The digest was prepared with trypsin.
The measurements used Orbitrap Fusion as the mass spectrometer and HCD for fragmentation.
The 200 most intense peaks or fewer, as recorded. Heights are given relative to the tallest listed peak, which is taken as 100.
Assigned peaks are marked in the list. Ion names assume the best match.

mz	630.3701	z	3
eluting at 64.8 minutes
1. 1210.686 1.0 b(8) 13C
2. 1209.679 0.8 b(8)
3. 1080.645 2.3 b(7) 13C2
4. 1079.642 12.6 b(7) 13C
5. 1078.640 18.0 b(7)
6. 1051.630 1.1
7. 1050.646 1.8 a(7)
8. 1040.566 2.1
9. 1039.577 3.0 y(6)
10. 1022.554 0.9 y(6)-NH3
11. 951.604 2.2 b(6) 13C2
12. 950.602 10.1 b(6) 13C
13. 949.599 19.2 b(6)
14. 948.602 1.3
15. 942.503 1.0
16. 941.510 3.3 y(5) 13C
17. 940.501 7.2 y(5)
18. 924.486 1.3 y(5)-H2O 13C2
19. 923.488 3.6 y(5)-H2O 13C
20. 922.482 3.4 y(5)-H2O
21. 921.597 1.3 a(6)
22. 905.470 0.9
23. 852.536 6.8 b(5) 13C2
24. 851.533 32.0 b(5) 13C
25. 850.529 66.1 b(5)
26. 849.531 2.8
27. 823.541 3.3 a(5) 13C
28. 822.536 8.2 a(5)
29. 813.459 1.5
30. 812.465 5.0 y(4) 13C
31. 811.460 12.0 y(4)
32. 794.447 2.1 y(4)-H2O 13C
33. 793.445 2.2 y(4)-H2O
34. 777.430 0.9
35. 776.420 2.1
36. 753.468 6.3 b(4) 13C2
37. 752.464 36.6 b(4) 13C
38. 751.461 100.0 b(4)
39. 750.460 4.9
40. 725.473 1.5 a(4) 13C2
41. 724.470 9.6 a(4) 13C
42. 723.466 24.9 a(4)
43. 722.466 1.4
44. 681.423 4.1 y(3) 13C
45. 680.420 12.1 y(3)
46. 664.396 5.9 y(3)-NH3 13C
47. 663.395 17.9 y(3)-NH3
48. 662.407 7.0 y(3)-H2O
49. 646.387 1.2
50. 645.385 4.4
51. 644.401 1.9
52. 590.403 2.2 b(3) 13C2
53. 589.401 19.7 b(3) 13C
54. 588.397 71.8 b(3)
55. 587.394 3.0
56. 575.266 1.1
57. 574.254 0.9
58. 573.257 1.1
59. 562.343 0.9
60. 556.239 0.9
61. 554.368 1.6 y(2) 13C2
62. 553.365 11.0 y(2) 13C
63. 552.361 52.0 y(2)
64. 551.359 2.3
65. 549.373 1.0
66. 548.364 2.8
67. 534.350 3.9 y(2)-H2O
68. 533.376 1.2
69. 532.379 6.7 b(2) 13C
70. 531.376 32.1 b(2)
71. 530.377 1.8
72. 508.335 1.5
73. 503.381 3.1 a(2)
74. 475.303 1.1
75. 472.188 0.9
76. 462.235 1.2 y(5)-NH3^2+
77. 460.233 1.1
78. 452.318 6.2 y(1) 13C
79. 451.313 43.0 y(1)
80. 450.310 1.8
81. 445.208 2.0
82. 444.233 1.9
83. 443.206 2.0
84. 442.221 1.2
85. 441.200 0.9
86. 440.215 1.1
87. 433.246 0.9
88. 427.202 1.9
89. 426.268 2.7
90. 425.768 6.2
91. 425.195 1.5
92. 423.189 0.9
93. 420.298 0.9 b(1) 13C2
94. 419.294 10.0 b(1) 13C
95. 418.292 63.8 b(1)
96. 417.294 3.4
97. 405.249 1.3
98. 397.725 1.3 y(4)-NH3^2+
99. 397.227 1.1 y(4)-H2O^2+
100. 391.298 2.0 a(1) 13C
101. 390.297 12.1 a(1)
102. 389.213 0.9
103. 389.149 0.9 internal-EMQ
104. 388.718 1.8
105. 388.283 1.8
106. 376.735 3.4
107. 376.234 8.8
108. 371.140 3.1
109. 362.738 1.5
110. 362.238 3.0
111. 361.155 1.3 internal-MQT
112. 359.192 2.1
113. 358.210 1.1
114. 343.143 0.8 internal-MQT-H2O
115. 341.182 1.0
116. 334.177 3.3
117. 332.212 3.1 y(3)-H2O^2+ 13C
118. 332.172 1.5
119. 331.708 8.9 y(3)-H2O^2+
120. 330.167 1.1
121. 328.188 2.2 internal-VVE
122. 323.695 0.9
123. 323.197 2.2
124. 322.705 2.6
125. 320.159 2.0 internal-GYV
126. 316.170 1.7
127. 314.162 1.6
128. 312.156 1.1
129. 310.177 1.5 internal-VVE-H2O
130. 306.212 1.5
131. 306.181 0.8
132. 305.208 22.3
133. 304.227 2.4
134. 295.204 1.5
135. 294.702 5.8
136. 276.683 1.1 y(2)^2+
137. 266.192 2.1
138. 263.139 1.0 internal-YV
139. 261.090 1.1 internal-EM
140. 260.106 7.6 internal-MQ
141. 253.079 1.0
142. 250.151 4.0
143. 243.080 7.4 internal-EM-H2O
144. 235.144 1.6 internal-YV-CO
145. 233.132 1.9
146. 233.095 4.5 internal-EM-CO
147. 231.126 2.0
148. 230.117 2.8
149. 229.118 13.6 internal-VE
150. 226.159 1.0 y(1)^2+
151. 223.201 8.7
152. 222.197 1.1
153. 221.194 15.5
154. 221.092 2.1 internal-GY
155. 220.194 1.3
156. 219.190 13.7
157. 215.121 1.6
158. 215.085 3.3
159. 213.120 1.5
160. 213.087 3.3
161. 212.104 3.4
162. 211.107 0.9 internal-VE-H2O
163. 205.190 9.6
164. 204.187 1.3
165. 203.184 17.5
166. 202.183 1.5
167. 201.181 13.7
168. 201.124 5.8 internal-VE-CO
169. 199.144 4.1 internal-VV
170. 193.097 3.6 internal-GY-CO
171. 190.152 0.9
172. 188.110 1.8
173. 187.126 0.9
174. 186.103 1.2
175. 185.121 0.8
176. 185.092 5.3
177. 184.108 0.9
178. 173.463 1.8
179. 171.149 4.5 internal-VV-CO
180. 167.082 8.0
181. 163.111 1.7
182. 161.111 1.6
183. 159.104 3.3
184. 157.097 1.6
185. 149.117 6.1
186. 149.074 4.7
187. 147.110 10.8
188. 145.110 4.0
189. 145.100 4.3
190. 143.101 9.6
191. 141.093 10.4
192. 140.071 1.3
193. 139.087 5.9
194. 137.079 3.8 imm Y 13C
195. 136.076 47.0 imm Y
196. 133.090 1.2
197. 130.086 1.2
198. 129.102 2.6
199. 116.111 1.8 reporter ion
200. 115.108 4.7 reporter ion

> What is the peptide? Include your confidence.
(+304.21)-IIGYVVEMQTK(+304.21) - confident, 99%

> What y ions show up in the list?
y1, y2, y3, y4, y5 and y6.

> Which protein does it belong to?
Titin (A0A480SN35), residues 20102 to 20112 (shared; other genes: 19).

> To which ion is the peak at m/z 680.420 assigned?
The ion y(3) accounts for m/z 680.420: the last 3 residues (QTK), charge 1+.